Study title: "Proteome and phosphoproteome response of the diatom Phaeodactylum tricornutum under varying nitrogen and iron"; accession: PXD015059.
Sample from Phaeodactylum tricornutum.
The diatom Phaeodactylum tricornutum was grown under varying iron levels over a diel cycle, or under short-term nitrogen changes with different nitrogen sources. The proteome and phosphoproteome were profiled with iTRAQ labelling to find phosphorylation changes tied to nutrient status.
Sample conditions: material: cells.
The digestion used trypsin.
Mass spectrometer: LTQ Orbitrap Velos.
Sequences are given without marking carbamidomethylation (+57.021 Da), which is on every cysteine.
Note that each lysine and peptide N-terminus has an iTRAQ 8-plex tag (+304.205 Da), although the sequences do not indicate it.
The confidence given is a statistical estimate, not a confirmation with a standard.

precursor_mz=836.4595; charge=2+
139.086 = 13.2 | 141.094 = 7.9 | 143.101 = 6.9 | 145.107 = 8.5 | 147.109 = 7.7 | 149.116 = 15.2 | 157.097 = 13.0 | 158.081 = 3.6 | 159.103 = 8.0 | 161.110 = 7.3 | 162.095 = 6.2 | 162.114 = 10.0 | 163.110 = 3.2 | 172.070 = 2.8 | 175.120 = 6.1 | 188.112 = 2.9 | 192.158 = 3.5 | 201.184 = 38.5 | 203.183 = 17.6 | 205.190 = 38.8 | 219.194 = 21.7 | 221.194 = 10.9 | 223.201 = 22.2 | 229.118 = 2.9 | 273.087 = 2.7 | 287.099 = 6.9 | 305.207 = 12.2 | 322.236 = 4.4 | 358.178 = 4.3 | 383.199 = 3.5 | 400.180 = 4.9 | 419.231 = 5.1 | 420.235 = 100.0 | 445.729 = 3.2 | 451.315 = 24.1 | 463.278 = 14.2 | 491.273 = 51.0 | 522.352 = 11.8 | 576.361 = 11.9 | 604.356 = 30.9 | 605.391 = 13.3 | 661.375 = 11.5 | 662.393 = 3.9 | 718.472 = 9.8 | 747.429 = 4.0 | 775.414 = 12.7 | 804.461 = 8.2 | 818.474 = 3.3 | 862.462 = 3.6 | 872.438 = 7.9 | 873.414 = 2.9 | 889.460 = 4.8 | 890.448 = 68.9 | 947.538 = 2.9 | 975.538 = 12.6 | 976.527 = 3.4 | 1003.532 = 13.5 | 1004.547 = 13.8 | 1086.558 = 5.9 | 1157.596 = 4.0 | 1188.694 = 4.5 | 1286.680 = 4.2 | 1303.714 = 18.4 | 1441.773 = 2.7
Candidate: DALGNDIM(ox)AK
Confidence: 99%
Lower-ranked matches: n/a
PTMs: oxidation on M8
Elemental formula: C57[13C]14H122N18[15N]2O23S
Theoretical neutral mass: 1670.9123 Da
Precursor error: -4.7 ppm
Cleavages seen: 9 of 9
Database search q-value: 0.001
Source protein: Uncharacterized protein (PTTT1_LOCUS8106, A0A8J9X3R4)
Position in protein: 13-22
Organism: Phaeodactylum tricornutum
Observed mass: 1670.904 Da
Stretches of unproven order: none
Labelled peaks: int GN at 172.070, int DI at 229.118, int GND at 287.099, int LGND at 400.180, b1 at 420.235, y1 at 451.315, a2 at 463.278, b2 at 491.273, y2 at 522.352, a3 at 576.361, b3 at 604.356, y3-CH4SO at 605.391, b4 at 661.375, y4-CH4SO at 718.472, a5 at 747.429, b5 at 775.414, parent-CH4SO^2 at 804.461, b6-H2O at 872.438, b6-NH3 at 873.414, b6 at 890.448, y6-CH4SO at 947.538, a7 at 975.538, b7 at 1003.532, b8-CH4SO at 1086.558, b9-CH4SO at 1157.596